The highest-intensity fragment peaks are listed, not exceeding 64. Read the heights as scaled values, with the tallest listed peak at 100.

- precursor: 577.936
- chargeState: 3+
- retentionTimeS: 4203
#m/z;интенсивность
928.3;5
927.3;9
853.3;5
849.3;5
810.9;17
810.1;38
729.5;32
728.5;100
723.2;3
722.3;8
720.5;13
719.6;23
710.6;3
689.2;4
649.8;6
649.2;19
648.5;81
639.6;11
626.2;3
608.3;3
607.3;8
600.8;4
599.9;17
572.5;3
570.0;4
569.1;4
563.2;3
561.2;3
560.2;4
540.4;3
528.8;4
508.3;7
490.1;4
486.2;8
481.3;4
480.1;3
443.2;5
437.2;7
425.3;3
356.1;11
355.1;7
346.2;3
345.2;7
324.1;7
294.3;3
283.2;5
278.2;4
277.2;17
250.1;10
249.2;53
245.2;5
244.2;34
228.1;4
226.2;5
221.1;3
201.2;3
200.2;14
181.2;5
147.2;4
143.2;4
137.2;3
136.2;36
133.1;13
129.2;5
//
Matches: {"LYC(cam)PK(cam)C(cam)MDVYTPK": 0.85, "LYC(cam)PKC(cam)M(cam)DVYTPK": 0.05}
Modifications: carbamidomethylation on C3, carbamidomethylation on K5 and carbamidomethylation on C6
Monoisotopic mass: 1730.7830 Da
Backbone bonds with an ion: 11 of 12
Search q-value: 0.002
Order not shown by the fragments: K5-C6
Assigned peaks (first sequence):
147.2,y1
244.2,y2
345.2,y3
508.3,y4
607.3,y5
722.3,y6
853.3,y7
599.9,y9²⁺
648.5,y10²⁺
728.5,y11²⁺
810.1,y12²⁺
277.2,b2
437.2,b3
563.2,b8²⁺
249.2,a2
136.2,imm(Y)
608.3,y5 iso1
723.2,y6 iso1

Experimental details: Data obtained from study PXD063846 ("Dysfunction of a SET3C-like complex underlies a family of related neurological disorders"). The sample derives from Mus musculus. Conditions of this sample: material: cells; treatment: bait: wild-type EGFP-ANKRD11. Proteins were proteolysed with trypsin. The data were collected using HCD fragmentation. Fragment tolerance: 0.5 m/z.